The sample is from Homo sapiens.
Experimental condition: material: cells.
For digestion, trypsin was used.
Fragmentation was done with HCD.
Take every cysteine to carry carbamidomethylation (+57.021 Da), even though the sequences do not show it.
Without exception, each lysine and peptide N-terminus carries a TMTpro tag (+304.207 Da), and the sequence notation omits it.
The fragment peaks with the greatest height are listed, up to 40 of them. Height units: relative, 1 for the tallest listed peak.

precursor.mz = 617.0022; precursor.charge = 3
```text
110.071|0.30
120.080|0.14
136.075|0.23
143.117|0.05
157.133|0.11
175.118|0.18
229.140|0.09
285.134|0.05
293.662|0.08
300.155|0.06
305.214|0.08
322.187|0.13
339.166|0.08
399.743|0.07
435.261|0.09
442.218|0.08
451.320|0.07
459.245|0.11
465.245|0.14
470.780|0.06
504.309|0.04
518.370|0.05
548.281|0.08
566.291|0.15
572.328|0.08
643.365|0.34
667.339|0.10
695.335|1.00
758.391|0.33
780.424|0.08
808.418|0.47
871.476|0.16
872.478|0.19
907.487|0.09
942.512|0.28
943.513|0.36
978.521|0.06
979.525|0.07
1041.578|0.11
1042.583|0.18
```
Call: CTEIVAIDALHFR
Estimated probability: 0.99
Elemental formula: C76[13C]7H134N20[15N]2O23S
Precursor error: -2.2 ppm
Matched intensity: 73%
Cleavages seen: 12 of 12
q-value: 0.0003
Protein match: Poly(ADP-ribose) glycohydrolase (PARG, Q86W56)
Residues: 818-830
Peaks accounted for:
110.071  imm H
120.080  imm F
175.118  y1
285.134  internal HF
300.155  internal AID
305.214  tag ion
322.187  y2
442.218  y3-17
459.245  y3
465.245  b1
548.281  b2-18
566.291  b2
572.328  y4
643.365  y5
667.339  a3
695.335  b3
758.391  y6
780.424  a4
808.418  b4
871.476  y7
907.487  b5
942.512  y8
978.521  b6
979.525  b6 iso1
1041.578  y9